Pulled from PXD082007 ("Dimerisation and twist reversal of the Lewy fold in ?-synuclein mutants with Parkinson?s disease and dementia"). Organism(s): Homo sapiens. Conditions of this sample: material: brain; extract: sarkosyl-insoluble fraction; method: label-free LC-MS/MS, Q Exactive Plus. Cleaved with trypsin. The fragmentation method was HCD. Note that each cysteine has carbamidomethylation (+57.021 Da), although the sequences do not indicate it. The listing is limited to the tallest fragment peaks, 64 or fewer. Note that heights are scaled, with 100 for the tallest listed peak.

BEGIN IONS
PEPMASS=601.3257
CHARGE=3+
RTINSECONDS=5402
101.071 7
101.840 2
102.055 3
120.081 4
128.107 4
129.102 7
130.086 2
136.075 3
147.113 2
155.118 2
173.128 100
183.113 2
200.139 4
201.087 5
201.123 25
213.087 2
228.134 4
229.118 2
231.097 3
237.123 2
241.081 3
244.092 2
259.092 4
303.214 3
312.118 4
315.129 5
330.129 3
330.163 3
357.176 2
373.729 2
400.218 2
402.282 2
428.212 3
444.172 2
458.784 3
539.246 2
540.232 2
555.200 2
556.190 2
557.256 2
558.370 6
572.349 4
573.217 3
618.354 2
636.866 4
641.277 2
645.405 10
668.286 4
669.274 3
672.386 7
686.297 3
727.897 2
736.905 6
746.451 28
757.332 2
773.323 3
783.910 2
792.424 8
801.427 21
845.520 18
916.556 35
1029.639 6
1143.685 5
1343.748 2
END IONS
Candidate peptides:
  TVEEAENIAVTSGVVRK | near certain, 99%
Modified residues: none
Calculated monoisotopic mass: 1800.9581 Da
Share of listed intensity explained: 86%
Backbone bonds with an ion: 14 of 16
Taxon: Homo sapiens
Fragment ions:
102.055 E immonium
129.102 y1-H2O
130.086 y1-NH3
147.113 y1
173.128 a2
183.113 b2-H2O
200.139 NI-CO internal
201.087 EA internal
201.123 b2
228.134 NI internal
229.118 VE internal
231.097 EE-CO internal
241.081 EE-H2O internal
244.092 EN internal
259.092 EE internal
303.214 y2
312.118 EEA-H2O internal
315.129 AEN internal
330.129 EEA internal
330.163 b3
357.176 ENI internal
373.729 y7++
402.282 y3
428.212 AENI internal
444.172 EAEN internal
458.784 y9++
558.370 y5
572.349 y11++
636.866 y12++
641.277 b6-H2O
645.405 y6
672.386 y13++
727.897 y14-H2O++
736.905 y14++
746.451 y7
773.323 b7
792.424 y15-H2O++
801.427 y15++
845.520 y8
916.556 y9
1029.639 y10
1143.685 y11